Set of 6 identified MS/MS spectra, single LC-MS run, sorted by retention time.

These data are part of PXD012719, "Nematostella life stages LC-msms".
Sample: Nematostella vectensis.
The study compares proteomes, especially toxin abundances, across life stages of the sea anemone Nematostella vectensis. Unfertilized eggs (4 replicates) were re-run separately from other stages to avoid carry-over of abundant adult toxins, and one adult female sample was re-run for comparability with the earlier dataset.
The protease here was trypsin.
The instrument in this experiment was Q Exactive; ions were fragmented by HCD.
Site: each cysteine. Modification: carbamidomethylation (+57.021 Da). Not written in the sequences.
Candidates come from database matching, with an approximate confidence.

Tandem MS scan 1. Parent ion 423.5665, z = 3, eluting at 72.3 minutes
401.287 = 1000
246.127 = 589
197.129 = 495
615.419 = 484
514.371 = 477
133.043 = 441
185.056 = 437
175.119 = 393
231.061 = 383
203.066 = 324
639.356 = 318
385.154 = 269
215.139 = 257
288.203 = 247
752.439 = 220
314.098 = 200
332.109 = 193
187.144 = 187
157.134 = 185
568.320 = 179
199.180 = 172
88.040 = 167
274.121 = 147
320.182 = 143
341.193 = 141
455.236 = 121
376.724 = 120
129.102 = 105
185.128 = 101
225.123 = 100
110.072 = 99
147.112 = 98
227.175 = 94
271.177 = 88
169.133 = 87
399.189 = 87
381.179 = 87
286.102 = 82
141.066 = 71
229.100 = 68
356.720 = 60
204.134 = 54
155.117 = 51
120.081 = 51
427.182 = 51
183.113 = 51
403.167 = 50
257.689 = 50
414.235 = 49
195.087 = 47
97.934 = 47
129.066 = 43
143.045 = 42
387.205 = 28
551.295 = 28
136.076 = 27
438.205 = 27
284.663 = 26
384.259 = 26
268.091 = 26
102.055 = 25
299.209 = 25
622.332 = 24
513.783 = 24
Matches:
- ELCILALNHGK isolated at M+1 (near certain)
Intensity explained: 28%; Backbone bonds with an ion: 8 of 10; Protein's organism: Nematostella vectensis; Neutral mass: 1267.678 Da (M+1 peak)
Marked peaks:
401.287 = 1000 unknown
246.127 = 589 unknown
197.129 = 495 unknown
615.419 = 484 unknown
514.371 = 477 unknown
133.043 = 441 immonium C(cam)
185.056 = 437 unknown
175.119 = 393 unknown
231.061 = 383 unknown
203.066 = 324 unknown
639.356 = 318 y6
385.154 = 269 b3-18
215.139 = 257 a2
288.203 = 247 unknown
752.439 = 220 y7
314.098 = 200 unknown
332.109 = 193 unknown
187.144 = 187 unknown
157.134 = 185 unknown
568.320 = 179 y5
199.180 = 172 unknown
88.040 = 167 unknown
274.121 = 147 unknown
320.182 = 143 y6^2
341.193 = 141 y3
455.236 = 121 y4
376.724 = 120 y7^2
129.102 = 105 y1-18
185.128 = 101 unknown
225.123 = 100 b2-18
110.072 = 99 immonium H
147.112 = 98 y1
227.175 = 94 unknown
271.177 = 88 unknown
169.133 = 87 unknown
399.189 = 87 unknown
381.179 = 87 unknown
286.102 = 82 unknown
141.066 = 71 unknown
229.100 = 68 unknown
356.720 = 60 unknown
204.134 = 54 y2
155.117 = 51 unknown
120.081 = 51 unknown
427.182 = 51 unknown
183.113 = 51 unknown
403.167 = 50 b3
257.689 = 50 unknown
414.235 = 49 unknown
195.087 = 47 unknown
97.934 = 47 unknown
129.066 = 43 unknown
143.045 = 42 unknown
387.205 = 28 internal-LCI
551.295 = 28 y5-17
136.076 = 27 unknown
438.205 = 27 y4-17
284.663 = 26 y5^2
384.259 = 26 unknown
268.091 = 26 unknown
102.055 = 25 a1
299.209 = 25 unknown
622.332 = 24 y6-17
513.783 = 24 unknown

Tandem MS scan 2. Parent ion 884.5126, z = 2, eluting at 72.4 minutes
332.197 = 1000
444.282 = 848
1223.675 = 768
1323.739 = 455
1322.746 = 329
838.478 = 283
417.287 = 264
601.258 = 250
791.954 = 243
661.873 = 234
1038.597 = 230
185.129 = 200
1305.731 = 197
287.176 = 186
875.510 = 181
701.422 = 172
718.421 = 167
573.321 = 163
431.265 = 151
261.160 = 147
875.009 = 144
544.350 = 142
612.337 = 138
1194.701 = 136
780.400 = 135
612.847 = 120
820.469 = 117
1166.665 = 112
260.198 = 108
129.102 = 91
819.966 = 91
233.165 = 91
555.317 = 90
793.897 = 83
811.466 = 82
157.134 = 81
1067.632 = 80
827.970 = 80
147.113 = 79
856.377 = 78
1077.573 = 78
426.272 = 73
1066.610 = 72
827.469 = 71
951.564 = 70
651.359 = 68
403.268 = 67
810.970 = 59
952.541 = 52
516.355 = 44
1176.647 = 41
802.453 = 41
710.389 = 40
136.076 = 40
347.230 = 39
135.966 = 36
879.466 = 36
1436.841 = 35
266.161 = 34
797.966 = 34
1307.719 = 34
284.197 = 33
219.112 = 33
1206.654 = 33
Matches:
- LAFLVGQSLHKEPSLK isolated at M+1 (near certain)
Intensity explained: 81%; Backbone bonds with an ion: 15 of 15; Neutral mass: 1767.011 Da (M+1 peak)
Marked peaks:
332.197 = 1000 b3
444.282 = 848 y4
1223.675 = 768 y11
1323.739 = 455 b12
1322.746 = 329 y12
838.478 = 283 y7
417.287 = 264 unknown
601.258 = 250 unknown
791.954 = 243 y14^2
661.873 = 234 y12^2
1038.597 = 230 y9
185.129 = 200 b2
1305.731 = 197 b12-18
287.176 = 186 unknown
875.510 = 181 precursor-17^2
701.422 = 172 y6
718.421 = 167 y13^2
573.321 = 163 y5
431.265 = 151 internal-AFLV
261.160 = 147 internal-FL
875.009 = 144 precursor-18^2
544.350 = 142 b5
612.337 = 138 y11^2
1194.701 = 136 b11
780.400 = 135 unknown
612.847 = 120 unknown
820.469 = 117 y7-18
1166.665 = 112 y10
260.198 = 108 y2
129.102 = 91 y1-18
819.966 = 91 unknown
233.165 = 91 internal-FL-28
555.317 = 90 y5-18
793.897 = 83 unknown
811.466 = 82 b15^2 iso1
157.134 = 81 a2
1067.632 = 80 unknown
827.970 = 80 y15^2 iso1
147.113 = 79 y1
856.377 = 78 unknown
1077.573 = 78 unknown
426.272 = 73 y4-18
1066.610 = 72 b10
827.469 = 71 y15^2
951.564 = 70 y8
651.359 = 68 unknown
403.268 = 67 unknown
810.970 = 59 b15^2
952.541 = 52 unknown
516.355 = 44 a5
1176.647 = 41 unknown
802.453 = 41 b15-17^2
710.389 = 40 unknown
136.076 = 40 unknown
347.230 = 39 y3
135.966 = 36 unknown
879.466 = 36 unknown
1436.841 = 35 unknown
266.161 = 34 internal-HK
797.966 = 34 unknown
1307.719 = 34 unknown
284.197 = 33 unknown
219.112 = 33 internal-AF
1206.654 = 33 y11-17

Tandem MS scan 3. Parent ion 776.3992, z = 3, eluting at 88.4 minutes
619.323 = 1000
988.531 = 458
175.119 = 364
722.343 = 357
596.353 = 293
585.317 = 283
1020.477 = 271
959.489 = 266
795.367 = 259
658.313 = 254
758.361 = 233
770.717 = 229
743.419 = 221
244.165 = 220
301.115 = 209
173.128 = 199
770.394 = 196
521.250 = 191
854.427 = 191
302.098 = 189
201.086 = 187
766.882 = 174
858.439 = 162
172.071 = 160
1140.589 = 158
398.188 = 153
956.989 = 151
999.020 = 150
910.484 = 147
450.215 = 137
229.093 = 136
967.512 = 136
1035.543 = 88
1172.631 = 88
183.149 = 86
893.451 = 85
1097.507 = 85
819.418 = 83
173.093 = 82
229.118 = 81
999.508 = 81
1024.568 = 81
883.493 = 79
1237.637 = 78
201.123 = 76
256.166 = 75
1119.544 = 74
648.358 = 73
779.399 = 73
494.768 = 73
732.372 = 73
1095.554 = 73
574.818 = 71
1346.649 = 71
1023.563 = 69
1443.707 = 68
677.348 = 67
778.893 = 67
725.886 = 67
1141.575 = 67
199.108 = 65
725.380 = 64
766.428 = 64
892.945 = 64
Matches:
- NGELKDLLPYGFAIHHAGMSR isolated at M+1 (near certain)
Intensity explained: 30%; Backbone bonds with an ion: 13 of 20; Protein's organism: Nematostella vectensis; Neutral mass: 2326.176 Da (M+1 peak)
Marked peaks:
619.323 = 1000 unknown
988.531 = 458 unknown
175.119 = 364 y1
722.343 = 357 y13^2
596.353 = 293 unknown
585.317 = 283 unknown
1020.477 = 271 unknown
959.489 = 266 unknown
795.367 = 259 y7
658.313 = 254 y6
758.361 = 233 unknown
770.717 = 229 unknown
743.419 = 221 unknown
244.165 = 220 unknown
301.115 = 209 b3
173.128 = 199 unknown
770.394 = 196 b7
521.250 = 191 y5
854.427 = 191 unknown
302.098 = 189 unknown
201.086 = 187 unknown
766.882 = 174 unknown
858.439 = 162 unknown
172.071 = 160 b2
1140.589 = 158 unknown
398.188 = 153 y7^2
956.989 = 151 y17^2
999.020 = 150 unknown
910.484 = 147 unknown
450.215 = 137 y4
229.093 = 136 unknown
967.512 = 136 b18^2
1035.543 = 88 unknown
1172.631 = 88 unknown
183.149 = 86 unknown
893.451 = 85 y16^2 iso1
1097.507 = 85 unknown
819.418 = 83 unknown
173.093 = 82 unknown
229.118 = 81 unknown
999.508 = 81 unknown
1024.568 = 81 unknown
883.493 = 79 b8
1237.637 = 78 unknown
201.123 = 76 unknown
256.166 = 75 unknown
1119.544 = 74 unknown
648.358 = 73 unknown
779.399 = 73 y14^2 iso1
494.768 = 73 unknown
732.372 = 73 unknown
1095.554 = 73 unknown
574.818 = 71 unknown
1346.649 = 71 y12
1023.563 = 69 unknown
1443.707 = 68 y13
677.348 = 67 unknown
778.893 = 67 y14^2
725.886 = 67 unknown
1141.575 = 67 unknown
199.108 = 65 unknown
725.380 = 64 unknown
766.428 = 64 unknown
892.945 = 64 y16^2

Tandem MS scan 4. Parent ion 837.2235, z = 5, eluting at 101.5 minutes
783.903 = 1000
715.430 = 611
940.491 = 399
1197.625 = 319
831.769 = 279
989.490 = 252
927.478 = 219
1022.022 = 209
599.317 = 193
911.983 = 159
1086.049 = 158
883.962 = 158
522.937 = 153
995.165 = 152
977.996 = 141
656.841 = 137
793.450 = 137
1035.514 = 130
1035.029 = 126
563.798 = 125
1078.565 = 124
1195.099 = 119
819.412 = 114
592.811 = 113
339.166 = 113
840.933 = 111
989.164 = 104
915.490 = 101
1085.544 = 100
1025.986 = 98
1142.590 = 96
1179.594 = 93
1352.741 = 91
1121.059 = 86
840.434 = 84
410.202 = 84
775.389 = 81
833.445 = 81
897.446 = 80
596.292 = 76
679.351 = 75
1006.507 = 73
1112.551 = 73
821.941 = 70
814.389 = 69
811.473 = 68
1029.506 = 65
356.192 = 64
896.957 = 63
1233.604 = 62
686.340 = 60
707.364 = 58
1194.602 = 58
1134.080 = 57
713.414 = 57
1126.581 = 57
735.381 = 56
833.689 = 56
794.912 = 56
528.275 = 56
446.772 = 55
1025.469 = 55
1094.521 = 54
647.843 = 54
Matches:
- HKLFTALDEAAPPQCIFATNTSSIPVADISSVTNRHDR isolated at M+2 (very likely)
Intensity explained: 44%; Backbone bonds with an ion: 15 of 37; Protein's organism: Nematostella vectensis; Neutral mass: 4181.081 Da (M+2 peak)
Marked peaks:
783.903 = 1000 y14^2
715.430 = 611 unknown
940.491 = 399 unknown
1197.625 = 319 b11
831.769 = 279 unknown
989.490 = 252 unknown
927.478 = 219 y17^2
1022.022 = 209 unknown
599.317 = 193 b11^2
911.983 = 159 unknown
1086.049 = 158 y20^2 iso1
883.962 = 158 y16^2
522.937 = 153 y14^3
995.165 = 152 y27^3
977.996 = 141 y18^2
656.841 = 137 unknown
793.450 = 137 unknown
1035.514 = 130 unknown
1035.029 = 126 y19^2
563.798 = 125 b10^2
1078.565 = 124 unknown
1195.099 = 119 y22^2 iso1
819.412 = 114 unknown
592.811 = 113 y10^2
339.166 = 113 unknown
840.933 = 111 unknown
989.164 = 104 unknown
915.490 = 101 unknown
1085.544 = 100 y20^2
1025.986 = 98 unknown
1142.590 = 96 unknown
1179.594 = 93 unknown
1352.741 = 91 unknown
1121.059 = 86 y21^2
840.434 = 84 unknown
410.202 = 84 unknown
775.389 = 81 y14-17^2
833.445 = 81 unknown
897.446 = 80 unknown
596.292 = 76 unknown
679.351 = 75 unknown
1006.507 = 73 unknown
1112.551 = 73 y21-17^2
821.941 = 70 unknown
814.389 = 69 unknown
811.473 = 68 b7
1029.506 = 65 unknown
356.192 = 64 unknown
896.957 = 63 b16^2
1233.604 = 62 unknown
686.340 = 60 unknown
707.364 = 58 unknown
1194.602 = 58 y22^2
1134.080 = 57 unknown
713.414 = 57 unknown
1126.581 = 57 b10
735.381 = 56 y13^2
833.689 = 56 unknown
794.912 = 56 unknown
528.275 = 56 b9^2
446.772 = 55 unknown
1025.469 = 55 unknown
1094.521 = 54 unknown
647.843 = 54 b12^2

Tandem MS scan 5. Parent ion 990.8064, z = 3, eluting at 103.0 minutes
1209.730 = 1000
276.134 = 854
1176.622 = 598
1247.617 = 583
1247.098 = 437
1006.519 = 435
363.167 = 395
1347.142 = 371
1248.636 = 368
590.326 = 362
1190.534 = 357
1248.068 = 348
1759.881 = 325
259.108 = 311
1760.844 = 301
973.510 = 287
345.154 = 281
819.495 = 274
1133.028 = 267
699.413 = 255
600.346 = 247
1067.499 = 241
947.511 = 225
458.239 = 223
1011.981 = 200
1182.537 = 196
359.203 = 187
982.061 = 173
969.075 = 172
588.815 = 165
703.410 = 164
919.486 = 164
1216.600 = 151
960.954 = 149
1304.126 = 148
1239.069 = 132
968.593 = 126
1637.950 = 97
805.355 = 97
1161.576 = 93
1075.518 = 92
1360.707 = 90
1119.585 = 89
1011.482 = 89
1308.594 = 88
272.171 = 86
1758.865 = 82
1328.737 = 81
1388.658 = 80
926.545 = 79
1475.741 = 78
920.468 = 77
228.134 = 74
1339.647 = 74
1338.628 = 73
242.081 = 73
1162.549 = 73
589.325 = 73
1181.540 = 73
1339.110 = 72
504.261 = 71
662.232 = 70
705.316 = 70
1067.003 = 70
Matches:
- FQSLLDDQTNSEDDIAGLSSEISNNKK isolated at M+2 (near certain)
Intensity explained: 47%; Backbone bonds with an ion: 14 of 26; Protein's organism: Nematostella vectensis; Neutral mass: 2969.397 Da (M+2 peak)
Marked peaks:
1209.730 = 1000 unknown
276.134 = 854 b2
1176.622 = 598 y11
1247.617 = 583 unknown
1247.098 = 437 y23^2
1006.519 = 435 y9
363.167 = 395 b3
1347.142 = 371 y25^2
1248.636 = 368 unknown
590.326 = 362 y5
1190.534 = 357 y22^2
1248.068 = 348 unknown
1759.881 = 325 unknown
259.108 = 311 b2-17
1760.844 = 301 unknown
973.510 = 287 unknown
345.154 = 281 b3-18
819.495 = 274 unknown
1133.028 = 267 y21^2
699.413 = 255 unknown
600.346 = 247 unknown
1067.499 = 241 y20-17^2 iso1
947.511 = 225 unknown
458.239 = 223 b4-18
1011.981 = 200 y19^2 iso1
1182.537 = 196 unknown
359.203 = 187 unknown
982.061 = 173 unknown
969.075 = 172 unknown
588.815 = 165 y11^2
703.410 = 164 y6
919.486 = 164 y8
1216.600 = 151 unknown
960.954 = 149 y18^2
1304.126 = 148 unknown
1239.069 = 132 unknown
968.593 = 126 unknown
1637.950 = 97 unknown
805.355 = 97 unknown
1161.576 = 93 unknown
1075.518 = 92 y20^2
1360.707 = 90 unknown
1119.585 = 89 unknown
1011.482 = 89 y19^2
1308.594 = 88 unknown
272.171 = 86 unknown
1758.865 = 82 unknown
1328.737 = 81 unknown
1388.658 = 80 unknown
926.545 = 79 unknown
1475.741 = 78 unknown
920.468 = 77 unknown
228.134 = 74 unknown
1339.647 = 74 unknown
1338.628 = 73 y25-17^2
242.081 = 73 unknown
1162.549 = 73 b10
589.325 = 73 unknown
1181.540 = 73 y22-18^2
1339.110 = 72 unknown
504.261 = 71 unknown
662.232 = 70 unknown
705.316 = 70 unknown
1067.003 = 70 y20-17^2

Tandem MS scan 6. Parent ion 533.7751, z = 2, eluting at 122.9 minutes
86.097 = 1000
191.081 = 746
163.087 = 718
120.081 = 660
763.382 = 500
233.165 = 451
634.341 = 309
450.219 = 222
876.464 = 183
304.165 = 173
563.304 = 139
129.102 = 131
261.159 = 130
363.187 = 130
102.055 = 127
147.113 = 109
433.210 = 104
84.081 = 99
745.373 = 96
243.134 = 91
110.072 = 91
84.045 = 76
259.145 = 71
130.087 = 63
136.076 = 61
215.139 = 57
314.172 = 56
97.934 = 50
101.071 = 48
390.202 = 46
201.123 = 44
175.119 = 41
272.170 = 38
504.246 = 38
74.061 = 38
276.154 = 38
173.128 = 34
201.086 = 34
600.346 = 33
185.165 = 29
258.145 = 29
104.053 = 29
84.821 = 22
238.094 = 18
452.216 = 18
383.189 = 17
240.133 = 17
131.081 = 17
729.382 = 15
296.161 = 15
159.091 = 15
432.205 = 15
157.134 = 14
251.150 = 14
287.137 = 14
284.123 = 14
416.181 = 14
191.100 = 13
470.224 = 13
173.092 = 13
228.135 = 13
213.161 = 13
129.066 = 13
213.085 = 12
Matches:
- (+43.01)-FIEALSSEK (very likely)
Precursor mass error: +1.3 ppm; Intensity explained: 81%; Backbone bonds with an ion: 8 of 8; Protein's organism: Nematostella vectensis; Neutral mass: 1065.536 Da
Marked peaks:
86.097 = 1000 immonium L/I
191.081 = 746 b1
163.087 = 718 a1
120.081 = 660 immonium F
763.382 = 500 y7
233.165 = 451 unknown
634.341 = 309 y6
450.219 = 222 y4
876.464 = 183 y8
304.165 = 173 b2
563.304 = 139 y5
129.102 = 131 y1-18
261.159 = 130 unknown
363.187 = 130 y3
102.055 = 127 immonium E
147.113 = 109 y1
433.210 = 104 b3
84.081 = 99 immonium K-17
745.373 = 96 y7-18
243.134 = 91 internal-IE
110.072 = 91 unknown
84.045 = 76 immonium E-18
259.145 = 71 unknown
130.087 = 63 y1-17
136.076 = 61 unknown
215.139 = 57 internal-IE-28
314.172 = 56 internal-IEA
97.934 = 50 unknown
101.071 = 48 unknown
390.202 = 46 unknown
201.123 = 44 internal-LS
175.119 = 41 unknown
272.170 = 38 unknown
504.246 = 38 b4
74.061 = 38 unknown
276.154 = 38 y2
173.128 = 34 internal-LS-28
201.086 = 34 internal-EA
600.346 = 33 unknown
185.165 = 29 unknown
258.145 = 29 y2-18
104.053 = 29 unknown
84.821 = 22 unknown
238.094 = 18 unknown
452.216 = 18 unknown
383.189 = 17 unknown
240.133 = 17 unknown
131.081 = 17 unknown
729.382 = 15 unknown
296.161 = 15 internal-IEA-18
159.091 = 15 unknown
432.205 = 15 y4-18
157.134 = 14 unknown
251.150 = 14 unknown
287.137 = 14 unknown
284.123 = 14 unknown
416.181 = 14 unknown
191.100 = 13 unknown
470.224 = 13 unknown
173.092 = 13 internal-EA-28
228.135 = 13 unknown
213.161 = 13 unknown
129.066 = 13 unknown
213.085 = 12 unknown